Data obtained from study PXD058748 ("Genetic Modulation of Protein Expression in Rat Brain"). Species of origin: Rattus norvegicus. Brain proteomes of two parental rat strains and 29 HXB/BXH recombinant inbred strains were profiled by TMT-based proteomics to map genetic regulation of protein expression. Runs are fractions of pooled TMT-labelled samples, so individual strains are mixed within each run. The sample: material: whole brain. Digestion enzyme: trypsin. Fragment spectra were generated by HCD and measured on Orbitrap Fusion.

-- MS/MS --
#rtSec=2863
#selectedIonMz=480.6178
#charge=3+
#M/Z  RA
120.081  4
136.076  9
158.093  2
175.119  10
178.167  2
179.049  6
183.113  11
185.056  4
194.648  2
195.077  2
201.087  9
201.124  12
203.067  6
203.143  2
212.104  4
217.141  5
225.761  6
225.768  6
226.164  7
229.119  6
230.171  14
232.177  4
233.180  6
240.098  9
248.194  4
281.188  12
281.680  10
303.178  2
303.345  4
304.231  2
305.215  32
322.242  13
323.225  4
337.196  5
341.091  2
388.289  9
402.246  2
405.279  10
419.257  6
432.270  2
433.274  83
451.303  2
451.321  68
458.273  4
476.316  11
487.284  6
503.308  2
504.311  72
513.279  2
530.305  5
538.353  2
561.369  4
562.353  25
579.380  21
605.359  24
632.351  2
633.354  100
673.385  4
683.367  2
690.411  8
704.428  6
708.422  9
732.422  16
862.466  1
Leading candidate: (tmtpro)-QAEVEQK(tmtpro)
Confidence in the match: highly likely, 95%
PTMs: a TMTpro tag on the N-terminus and a TMTpro tag on K7 | Molecular formula: C50[13C]14H108N12[15N]4O20 | Bonds covered: 6 of 6 | From protein: Catechol-O-methyltransferase domain containing 1 (Comtd1, A0A8I5ZME1) | Location: 165-171 | Species: Rattus norvegicus | Observed mass: 1438.832 Da
Peak assignments: 451.321 [y1], 226.164 [y1++], 579.380 [y2], 708.422 [y3], 433.274 [b1], 504.311 [b2], 633.354 [b3], 732.422 [b4], 561.369 [y2-H2O], 562.353 [y2-NH3], 281.680 [y2-NH3++], 690.411 [y3-H2O], 487.284 [b2-NH3], 405.279 [a1], 476.316 [a2], 605.359 [a3], 704.428 [a4], 201.087 [internal-AE], 201.124 [internal-EV-CO], 229.119 [internal-EV], 305.215 [tag ion]